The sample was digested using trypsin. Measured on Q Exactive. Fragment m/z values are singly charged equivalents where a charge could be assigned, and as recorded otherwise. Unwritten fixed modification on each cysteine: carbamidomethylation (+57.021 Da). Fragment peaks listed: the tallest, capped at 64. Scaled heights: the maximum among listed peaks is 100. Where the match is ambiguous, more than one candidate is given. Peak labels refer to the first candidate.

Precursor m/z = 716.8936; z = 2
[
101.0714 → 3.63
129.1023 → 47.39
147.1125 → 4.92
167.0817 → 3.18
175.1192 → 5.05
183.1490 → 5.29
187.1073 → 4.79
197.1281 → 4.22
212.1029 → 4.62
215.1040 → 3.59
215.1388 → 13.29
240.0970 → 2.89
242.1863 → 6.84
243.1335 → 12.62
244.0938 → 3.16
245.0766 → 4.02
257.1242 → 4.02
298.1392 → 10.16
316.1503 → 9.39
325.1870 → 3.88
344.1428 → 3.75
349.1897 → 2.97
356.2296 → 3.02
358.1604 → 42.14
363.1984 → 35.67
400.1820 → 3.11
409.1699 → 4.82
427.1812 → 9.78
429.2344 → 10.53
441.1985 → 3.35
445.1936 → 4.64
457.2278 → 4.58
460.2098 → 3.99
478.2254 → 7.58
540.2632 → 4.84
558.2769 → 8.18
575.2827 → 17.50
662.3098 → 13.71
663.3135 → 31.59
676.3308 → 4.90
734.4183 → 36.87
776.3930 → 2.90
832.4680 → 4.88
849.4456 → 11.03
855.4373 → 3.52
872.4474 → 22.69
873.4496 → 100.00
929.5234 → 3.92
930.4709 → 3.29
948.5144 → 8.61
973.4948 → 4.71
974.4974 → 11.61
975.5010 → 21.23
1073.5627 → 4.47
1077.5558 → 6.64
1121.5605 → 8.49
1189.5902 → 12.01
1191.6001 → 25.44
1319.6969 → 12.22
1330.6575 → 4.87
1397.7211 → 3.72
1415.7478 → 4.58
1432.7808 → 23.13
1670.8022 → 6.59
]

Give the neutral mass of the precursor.
By the relation M = (m/z − 1.00728) × 2, M is 1431.773 Da.

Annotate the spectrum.
y1	175.1192
y6	734.4183
y7	849.4456
y8	948.5144
y9	1077.5558
y10	1191.6001
y11	1319.6969
b2	242.1863
b3	356.2296
prec	1432.7808

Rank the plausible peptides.
#1 IKNEVDPTLTFR - confident, 99%

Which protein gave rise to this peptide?
Succinate dehydrogenase [ubiquinone] iron-sulfur subunit, mitochondrial (NEMVEDRAFT_v1g181975, A7RU24), residues 81 to 92 (not unique: other genes encoding it, 1).